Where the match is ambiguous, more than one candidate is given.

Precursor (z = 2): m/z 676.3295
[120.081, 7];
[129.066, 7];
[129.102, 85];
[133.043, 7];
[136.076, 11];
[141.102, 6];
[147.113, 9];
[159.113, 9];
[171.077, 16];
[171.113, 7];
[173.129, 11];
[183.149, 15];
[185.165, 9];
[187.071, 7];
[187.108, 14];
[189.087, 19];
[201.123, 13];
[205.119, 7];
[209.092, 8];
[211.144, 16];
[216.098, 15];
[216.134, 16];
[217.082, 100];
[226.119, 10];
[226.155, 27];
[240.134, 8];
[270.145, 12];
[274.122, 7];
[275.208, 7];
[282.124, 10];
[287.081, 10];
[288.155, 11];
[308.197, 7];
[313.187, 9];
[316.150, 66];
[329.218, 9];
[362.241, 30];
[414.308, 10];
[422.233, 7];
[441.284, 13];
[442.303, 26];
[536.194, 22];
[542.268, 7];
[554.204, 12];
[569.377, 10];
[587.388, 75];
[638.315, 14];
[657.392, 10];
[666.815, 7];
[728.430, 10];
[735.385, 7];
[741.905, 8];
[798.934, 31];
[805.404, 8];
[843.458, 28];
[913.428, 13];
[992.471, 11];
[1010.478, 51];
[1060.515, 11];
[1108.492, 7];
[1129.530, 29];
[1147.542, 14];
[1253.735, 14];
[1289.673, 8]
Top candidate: KSIISQADC[Carbamidomethyl]GSVS
Estimated probability: 99%
Runners-up: n/a
Mods: carbamidomethylation on C9; Calculated monoisotopic mass: 1350.6449 Da; Cleavages seen: 8 of 12; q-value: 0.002; Source protein: WD_REPEATS_REGION domain-containing protein (CELE_K05C4.5, Q9XUU8); Location: 452-464; Cleavage: one end was not made by the enzyme
Identified fragments:
1129.530 b11-H2O
843.458 b8
442.303 b4
216.134 b2
187.108 y2-H2O
1147.542 b11
1060.515 b10
657.392 b6
414.308 a4
728.430 b7
329.218 b3
133.043 imm(C(cam))
422.233 b8 2+
205.119 y2

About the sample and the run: The biological material was derived from Caenorhabditis elegans. Sample conditions: strain: syp-4::ha(ie29); gfp::cosa-1(meIs8); genotype: HA-tagged SYP-4, GFP-tagged COSA-1; material: meiotic nuclei from germline; time: young adult (48 hours after L1); medium: peptone-enriched nematode growth medium with E. coli OP50; treatment: bait: anti-HA antibody (SYP-4::HA); extract: anti-HA immunoprecipitation, in-gel digestion. Proteins were digested with chymotrypsin.